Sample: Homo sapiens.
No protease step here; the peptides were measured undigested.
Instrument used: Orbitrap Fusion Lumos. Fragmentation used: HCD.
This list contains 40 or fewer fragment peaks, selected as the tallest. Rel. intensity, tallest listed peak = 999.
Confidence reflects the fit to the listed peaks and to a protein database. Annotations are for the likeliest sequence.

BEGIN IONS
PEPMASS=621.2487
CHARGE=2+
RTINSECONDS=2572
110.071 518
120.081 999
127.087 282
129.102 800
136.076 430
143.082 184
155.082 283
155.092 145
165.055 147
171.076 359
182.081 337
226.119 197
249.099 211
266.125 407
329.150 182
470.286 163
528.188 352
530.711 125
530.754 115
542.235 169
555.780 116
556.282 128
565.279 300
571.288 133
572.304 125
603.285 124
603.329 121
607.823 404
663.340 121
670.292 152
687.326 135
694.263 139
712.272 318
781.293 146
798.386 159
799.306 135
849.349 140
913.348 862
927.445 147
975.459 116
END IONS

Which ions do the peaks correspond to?
120.081,imm(F)
913.348,b8
110.071,imm(H)
136.076,imm(Y)
266.125,b2
528.188,b4
182.081,y1
712.272,b6
249.099,b2-NH3
329.150,y2
781.293,b7-H2O
849.349,b8-CH4SO
694.263,b6-H2O
799.306,b7
530.711,b9^2+

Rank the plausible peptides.
HQM[Oxidation]DPSSNFY
Confidence: very high
Runners-up: none
Looks chimeric with: HQFEQKFNY, charge 2, m/z 620.79; its peaks: b4 542.235, y4 571.288, b5 670.292, b6 798.386, y7 975.459